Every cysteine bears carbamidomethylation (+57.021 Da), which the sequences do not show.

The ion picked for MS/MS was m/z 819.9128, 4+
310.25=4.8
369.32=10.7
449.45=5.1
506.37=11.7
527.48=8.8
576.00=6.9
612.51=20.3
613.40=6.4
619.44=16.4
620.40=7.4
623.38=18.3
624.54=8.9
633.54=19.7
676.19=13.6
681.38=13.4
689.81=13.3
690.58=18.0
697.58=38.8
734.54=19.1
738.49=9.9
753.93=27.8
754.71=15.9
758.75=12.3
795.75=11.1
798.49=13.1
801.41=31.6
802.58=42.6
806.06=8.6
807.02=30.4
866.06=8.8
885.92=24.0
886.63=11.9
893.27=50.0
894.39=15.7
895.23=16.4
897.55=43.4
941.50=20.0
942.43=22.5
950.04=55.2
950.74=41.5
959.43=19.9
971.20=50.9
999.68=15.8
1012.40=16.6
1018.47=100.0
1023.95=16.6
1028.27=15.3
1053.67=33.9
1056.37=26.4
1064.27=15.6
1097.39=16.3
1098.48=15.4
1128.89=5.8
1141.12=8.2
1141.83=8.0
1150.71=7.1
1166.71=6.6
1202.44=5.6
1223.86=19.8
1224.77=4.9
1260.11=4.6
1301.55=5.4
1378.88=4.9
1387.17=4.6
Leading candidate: SHGDLIK(+8.01)DFEDINYDLGIGLGVYDIHSPR(+10.01) - very high
Molecular formula: C134[13C]12H220N32[15N]6O47; Theoretical neutral mass: 3275.6218 Da; Mass error: +0.1 ppm; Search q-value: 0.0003; Protein's organism: Staphylococcus aureus; Measured neutral mass: 3275.622 Da; Stretches of unproven order: S1-H2, G3-I6, Y14-D15, S27-R29
Peaks accounted for:
369.32,y3
506.37,y4
619.44,y5
310.25,y5++
734.54,y6
897.55,y7
449.45,y7++
1053.67,y9
527.48,y9++
1166.71,y10
1223.86,y11
612.51,y11++
697.58,y13++
753.93,y14++
893.27,y16++
950.04,y17++
1128.89,y20++
1202.44,y21++
1260.11,y22++
1018.47,y27+++
623.38,b6
1150.71,b10
576.00,b10++
633.54,b11++
1378.88,b12
942.43,b16++
971.20,b17++
1056.37,b19++
1141.12,b21++
885.92,b15++ or y23+++
1064.27,y19++ or y28+++
620.40,y5 M+1
624.54,b6 M+1
1224.77,y11 M+1

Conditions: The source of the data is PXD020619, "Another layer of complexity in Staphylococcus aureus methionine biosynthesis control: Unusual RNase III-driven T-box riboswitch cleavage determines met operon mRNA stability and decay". The sample analysed here came from Staphylococcus aureus subsp. aureus str. Newman. Sample conditions: strain: Newman; material: cells; medium: chemically defined medium without methionine; treatment: methionine addition after methionine deprivation; dose: 10 mM methionine. Enzyme: trypsin. Low-resolution MS/MS; allow 0.5 m/z on fragment masses.